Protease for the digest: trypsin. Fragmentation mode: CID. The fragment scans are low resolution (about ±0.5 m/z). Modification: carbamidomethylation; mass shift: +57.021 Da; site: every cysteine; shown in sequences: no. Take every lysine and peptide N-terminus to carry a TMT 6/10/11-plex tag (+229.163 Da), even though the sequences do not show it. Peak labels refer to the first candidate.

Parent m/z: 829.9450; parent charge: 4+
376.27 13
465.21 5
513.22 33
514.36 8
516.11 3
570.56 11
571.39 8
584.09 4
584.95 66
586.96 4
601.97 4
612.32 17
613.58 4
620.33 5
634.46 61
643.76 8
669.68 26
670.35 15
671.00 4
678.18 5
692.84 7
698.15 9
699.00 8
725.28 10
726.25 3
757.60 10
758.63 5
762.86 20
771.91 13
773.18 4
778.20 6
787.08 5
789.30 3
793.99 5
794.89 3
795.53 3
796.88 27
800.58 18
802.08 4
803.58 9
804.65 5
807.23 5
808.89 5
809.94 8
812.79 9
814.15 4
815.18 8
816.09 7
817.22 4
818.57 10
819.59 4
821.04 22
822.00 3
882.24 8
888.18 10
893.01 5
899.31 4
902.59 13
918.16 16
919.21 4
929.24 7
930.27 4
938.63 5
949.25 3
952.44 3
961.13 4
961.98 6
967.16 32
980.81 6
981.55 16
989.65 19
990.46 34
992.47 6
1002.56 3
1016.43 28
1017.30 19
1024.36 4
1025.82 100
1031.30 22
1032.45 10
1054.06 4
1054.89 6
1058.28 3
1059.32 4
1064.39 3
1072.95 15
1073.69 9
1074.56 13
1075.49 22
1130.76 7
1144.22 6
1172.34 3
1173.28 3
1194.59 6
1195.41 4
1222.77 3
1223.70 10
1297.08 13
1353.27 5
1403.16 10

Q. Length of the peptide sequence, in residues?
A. The peptide is 25 residues long.

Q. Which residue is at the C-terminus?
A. K = lysine.

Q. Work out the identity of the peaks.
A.
- 1025.82: y16^2
- 584.95: b8^2
- 634.46: b9^2
- 990.46: y15^2
- 513.22: y2
- 967.16: b15^2
- 1016.43: b16^2 or y16-H2O^2
- 669.68: b10^2
- 1075.49: y17^2
- 1031.30: b7
- 762.86: b12-H2O^2 or y18^3
- 800.58: y19^3
- 612.32: y3
- 918.16: b6
- 1072.95: b17^2
- 1297.08: b21^2
- 902.59: b14^2
- 771.91: b12^2
- 376.27: y1
- 1403.16: b23^2
- 888.18: y13^2
- 1032.45: b7 13C
- 725.28: y4
- 698.15: b11^2
- 514.36: y2 13C
- 1194.59: b19^2
- 1353.27: b22^2
- 919.21: b6 13C
- 789.30: b5
- 726.25: y4 13C

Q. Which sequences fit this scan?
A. ISQACELHVAGFNFEVLNEGFLVHK - near certain

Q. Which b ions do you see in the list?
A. b5, b6, b7, b8, b9, b10, b11, b12, b14, b15, b17, b19, b21, b22 and b23.